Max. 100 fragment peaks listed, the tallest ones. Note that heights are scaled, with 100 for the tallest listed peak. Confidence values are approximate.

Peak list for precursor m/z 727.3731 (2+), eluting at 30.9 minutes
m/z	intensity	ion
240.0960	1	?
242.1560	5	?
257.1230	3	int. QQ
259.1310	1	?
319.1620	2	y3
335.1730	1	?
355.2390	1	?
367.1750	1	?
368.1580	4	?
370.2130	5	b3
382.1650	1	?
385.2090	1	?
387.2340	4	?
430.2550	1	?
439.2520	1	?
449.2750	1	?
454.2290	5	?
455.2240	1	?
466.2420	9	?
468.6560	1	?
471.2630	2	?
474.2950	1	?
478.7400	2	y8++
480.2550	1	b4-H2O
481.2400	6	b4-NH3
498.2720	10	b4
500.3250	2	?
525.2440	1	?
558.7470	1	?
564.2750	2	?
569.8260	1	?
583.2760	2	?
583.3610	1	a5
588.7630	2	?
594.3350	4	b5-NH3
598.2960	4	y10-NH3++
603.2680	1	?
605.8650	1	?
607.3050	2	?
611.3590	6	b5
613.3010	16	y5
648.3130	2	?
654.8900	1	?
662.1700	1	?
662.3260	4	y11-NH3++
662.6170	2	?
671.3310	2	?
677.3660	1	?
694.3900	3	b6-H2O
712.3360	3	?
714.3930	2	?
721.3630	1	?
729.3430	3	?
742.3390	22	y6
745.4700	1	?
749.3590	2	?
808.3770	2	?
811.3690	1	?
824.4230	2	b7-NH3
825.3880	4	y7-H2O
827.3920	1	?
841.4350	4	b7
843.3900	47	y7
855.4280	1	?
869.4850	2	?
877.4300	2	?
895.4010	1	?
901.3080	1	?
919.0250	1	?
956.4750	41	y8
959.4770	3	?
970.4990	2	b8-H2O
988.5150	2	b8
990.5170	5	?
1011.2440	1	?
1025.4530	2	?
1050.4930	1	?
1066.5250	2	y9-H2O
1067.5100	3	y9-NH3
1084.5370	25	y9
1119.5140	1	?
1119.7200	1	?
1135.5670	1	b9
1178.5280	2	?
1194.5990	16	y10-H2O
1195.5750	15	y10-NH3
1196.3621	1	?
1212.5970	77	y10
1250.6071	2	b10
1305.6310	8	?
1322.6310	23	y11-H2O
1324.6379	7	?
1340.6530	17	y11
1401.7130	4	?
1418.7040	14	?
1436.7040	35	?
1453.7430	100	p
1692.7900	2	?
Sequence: IQQQLTEFFDGK
Match confidence: 99%
Mods: none
Chemical formula: C66H100N16O21
Explained intensity: 72%
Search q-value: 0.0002
Neutral mass: 1452.732 Da
Order not fixed by the main ion series: G11-K12

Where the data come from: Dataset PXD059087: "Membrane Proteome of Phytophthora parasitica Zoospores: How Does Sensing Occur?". Biological source: Phytophthora nicotianae. Experimental condition: material: zoospore flagella membrane fraction; time: zoospore stage; medium: V8 liquid medium, then 2% water agar for 7 days, zoospores released in water; extract: membrane-enriched (Mem-PER), SDS-PAGE gel band in-gel tryptic digest. Proteolysis was carried out with trypsin. Spectrometer: timsTOF Pro.